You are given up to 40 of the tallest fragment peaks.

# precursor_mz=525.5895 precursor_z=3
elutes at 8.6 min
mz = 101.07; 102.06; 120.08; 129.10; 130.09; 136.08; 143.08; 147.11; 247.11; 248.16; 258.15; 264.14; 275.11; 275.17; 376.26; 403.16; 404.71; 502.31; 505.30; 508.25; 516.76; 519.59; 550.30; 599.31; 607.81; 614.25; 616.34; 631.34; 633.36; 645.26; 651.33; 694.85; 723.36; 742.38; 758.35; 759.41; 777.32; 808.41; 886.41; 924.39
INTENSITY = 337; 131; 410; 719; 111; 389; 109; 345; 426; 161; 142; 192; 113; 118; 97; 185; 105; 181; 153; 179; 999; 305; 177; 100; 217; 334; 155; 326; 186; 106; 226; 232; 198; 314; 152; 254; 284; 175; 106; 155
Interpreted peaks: imm(Q) at 101.07, a1 at 102.06, imm(F) at 120.08, y1-H2O at 129.10, y1-NH3 at 130.09, imm(Y) at 136.08, y1 at 147.11, y2 at 248.16, int(EK) at 258.15, y3 at 376.26, y4 at 505.30, prec-H2O+++ at 519.59, y8++ at 550.30, y9-NH3++ at 599.31, y9++ at 607.81, y5-NH3 at 616.34, y5 at 633.36, y10++ at 651.33, y11++ at 694.85, y12++ at 723.36, b7-H2O at 777.32, b8-H2O at 924.39
Match: EGSSDRYFQEKTK - 0.99
Mods: none
Precursor error: +6.0 ppm
Share of listed intensity explained: 54%
Backbone bonds with an ion: 10 of 12
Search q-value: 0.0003
Protein match: Inosine-5'-monophosphate dehydrogenase (guaB, A0A4P6HQZ5)
Precursor neutral mass: 1573.747 Da
Order not fixed by the main ion series: R6-F8

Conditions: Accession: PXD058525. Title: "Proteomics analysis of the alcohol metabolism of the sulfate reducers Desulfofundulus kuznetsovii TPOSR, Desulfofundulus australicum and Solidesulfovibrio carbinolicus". Digestion was done with trypsin. Data were collected with HCD fragmentation on Orbitrap Exploris 480.